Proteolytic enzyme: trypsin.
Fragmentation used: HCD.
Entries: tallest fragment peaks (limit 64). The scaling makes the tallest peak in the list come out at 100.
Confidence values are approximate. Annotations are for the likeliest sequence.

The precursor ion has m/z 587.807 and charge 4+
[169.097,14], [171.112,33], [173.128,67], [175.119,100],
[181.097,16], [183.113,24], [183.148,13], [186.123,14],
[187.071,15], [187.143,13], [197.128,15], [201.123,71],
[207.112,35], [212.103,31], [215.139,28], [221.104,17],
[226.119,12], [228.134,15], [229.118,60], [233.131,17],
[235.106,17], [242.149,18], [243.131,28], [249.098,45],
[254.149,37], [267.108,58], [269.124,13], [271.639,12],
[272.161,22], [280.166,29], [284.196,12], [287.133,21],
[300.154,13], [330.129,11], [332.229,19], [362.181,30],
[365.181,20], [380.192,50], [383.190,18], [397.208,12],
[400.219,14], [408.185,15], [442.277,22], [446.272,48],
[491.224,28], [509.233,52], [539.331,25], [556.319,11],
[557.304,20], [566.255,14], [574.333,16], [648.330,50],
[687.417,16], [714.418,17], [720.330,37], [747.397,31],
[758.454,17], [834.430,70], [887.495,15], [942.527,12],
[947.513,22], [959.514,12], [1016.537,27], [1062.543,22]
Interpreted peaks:
| m/z | ion |
|---|---|
| 267.108 | b2 |
| 509.233 | b4 |
| 380.192 | b3 |
| 446.272 | y3 |
| 249.098 | b2-H2O |
| 720.330 | b6 |
| 254.149 | internal GLT-H2O |
| 362.181 | b3-H2O |
| 491.224 | b4-H2O |
| 1016.537 | y8 |
| 272.161 | internal GLT |
| 557.304 | y4-NH3 |
| 332.229 | y2 |
| 758.454 | y6 |
| 687.417 | y5 |
| 574.333 | y4 |
| 887.495 | y7 |
| 300.154 | internal LEG |
| 556.319 | y4-H2O |
| 330.129 | internal EEA |
Peptide: EHLEPNLEGLTVEEAIQNK(+57.02)K
Match probability: 0.65
Alternative assignments: EHLEPNLEGLTVEEAIQNKK(+57.02) [0.10]; another sequence or form [0.25]